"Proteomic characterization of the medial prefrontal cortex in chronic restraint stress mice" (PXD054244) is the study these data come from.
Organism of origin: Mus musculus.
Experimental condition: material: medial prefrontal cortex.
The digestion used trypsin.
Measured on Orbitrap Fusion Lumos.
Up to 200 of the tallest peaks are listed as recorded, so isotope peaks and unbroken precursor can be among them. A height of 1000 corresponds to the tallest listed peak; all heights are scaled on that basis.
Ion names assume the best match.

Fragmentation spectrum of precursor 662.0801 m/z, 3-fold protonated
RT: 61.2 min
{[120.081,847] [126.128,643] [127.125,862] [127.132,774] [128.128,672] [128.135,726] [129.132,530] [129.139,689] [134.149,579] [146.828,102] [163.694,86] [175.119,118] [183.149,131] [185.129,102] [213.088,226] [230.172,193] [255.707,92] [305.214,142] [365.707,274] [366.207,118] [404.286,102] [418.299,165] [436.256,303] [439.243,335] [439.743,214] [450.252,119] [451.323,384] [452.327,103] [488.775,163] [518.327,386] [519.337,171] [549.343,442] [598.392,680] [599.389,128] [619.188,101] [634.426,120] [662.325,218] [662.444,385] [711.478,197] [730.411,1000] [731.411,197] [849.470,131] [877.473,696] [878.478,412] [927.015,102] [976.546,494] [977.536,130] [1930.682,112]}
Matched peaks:
m/z 451.323: y1
m/z 598.392: y2
m/z 711.478: y3
m/z 404.286: b1
m/z 518.327: b2
m/z 730.411: b4
m/z 877.473: b5
m/z 976.546: b6
m/z 185.129: int IA
m/z 213.088: int PD
m/z 120.081: imm. F
m/z 305.214: intact tag
m/z 126.128: reporter ion
m/z 127.125: reporter ion
m/z 127.132: reporter ion
m/z 128.128: reporter ion
m/z 128.135: reporter ion
m/z 129.132: reporter ion
m/z 129.139: reporter ion
m/z 134.149: reporter ion
m/z 452.327: y1 M+1
m/z 731.411: b4 M+1
m/z 878.478: b5 M+1
Match: (+304.21)-VNPDFVIALIFK(+304.21)
Estimated confidence: 99%
Mods: a TMTpro tag on the N-terminus and a TMTpro tag on K12; Formula: C84[13C]14H156N16[15N]4O22; Calculated monoisotopic mass: 1983.2054 Da; Precursor mass error: +6.6 ppm; Matched intensity: 72%; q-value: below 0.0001; Source protein: CUB and sushi domain-containing protein 1 (Csmd1, Q923L3); Location: 1483-1494; Taxon: Mus musculus; Observed mass: 1983.218 Da